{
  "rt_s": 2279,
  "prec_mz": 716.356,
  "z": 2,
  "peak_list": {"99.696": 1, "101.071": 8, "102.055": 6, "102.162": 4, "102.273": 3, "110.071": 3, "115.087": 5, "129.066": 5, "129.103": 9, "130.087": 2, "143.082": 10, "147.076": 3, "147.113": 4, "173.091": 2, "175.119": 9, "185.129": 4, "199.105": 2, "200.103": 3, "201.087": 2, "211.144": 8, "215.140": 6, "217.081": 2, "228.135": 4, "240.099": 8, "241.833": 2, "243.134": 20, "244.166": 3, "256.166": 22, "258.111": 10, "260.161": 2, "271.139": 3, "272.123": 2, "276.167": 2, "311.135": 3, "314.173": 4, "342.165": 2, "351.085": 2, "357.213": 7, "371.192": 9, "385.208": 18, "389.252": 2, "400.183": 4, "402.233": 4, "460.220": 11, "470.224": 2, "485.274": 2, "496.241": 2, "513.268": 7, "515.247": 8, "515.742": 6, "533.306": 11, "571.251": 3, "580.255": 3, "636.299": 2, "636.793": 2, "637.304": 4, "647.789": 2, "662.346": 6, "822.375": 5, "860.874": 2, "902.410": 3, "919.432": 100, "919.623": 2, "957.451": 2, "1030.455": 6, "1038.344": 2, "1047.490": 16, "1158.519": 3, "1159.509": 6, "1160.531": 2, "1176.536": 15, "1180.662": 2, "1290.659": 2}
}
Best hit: AALEQPC[+57.0215]EGSLTR, confident
Backbone bonds with an ion: 10 of 12; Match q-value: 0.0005; Organism: Mus musculus; Neutral mass: 1430.697 Da; Order not shown by the fragments: G9-S10
Marked peaks: 175.12 is y1 | 276.17 is y2 | 389.25 is y3 | 533.31 is y5 | 662.35 is y6 | 822.38 is y7 | 919.43 is y8 | 460.22 is y8^2 | 1047.49 is y9 | 1176.54 is y10 | 143.08 is b2 | 256.17 is b3 | 385.21 is b4 | 513.27 is b5 | 902.41 is y8-NH3 | 1030.46 is y9-NH3 | 515.25 is y9-H2O^2 | 1158.52 is y10-H2O | 1159.51 is y10-NH3 | 580.26 is y10-NH3^2 | 636.79 is y11-NH3^2 | 496.24 is b5-NH3 | 115.09 is a2 | 357.21 is a4 | 485.27 is a5 | 185.13 is internal-AL | 215.14 is internal-LT | 240.10 is internal-EQ-H2O | 243.13 is internal-LE | 258.11 is internal-EQ | 314.17 is internal-ALE | 371.19 is internal-LEQ | 101.07 is Imm-Q | 102.06 is Imm-E

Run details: Source organism: Mus musculus. Peptides were produced with trypsin as the protease. Tandem mass spectra were obtained on Q Exactive by means of HCD fragmentation.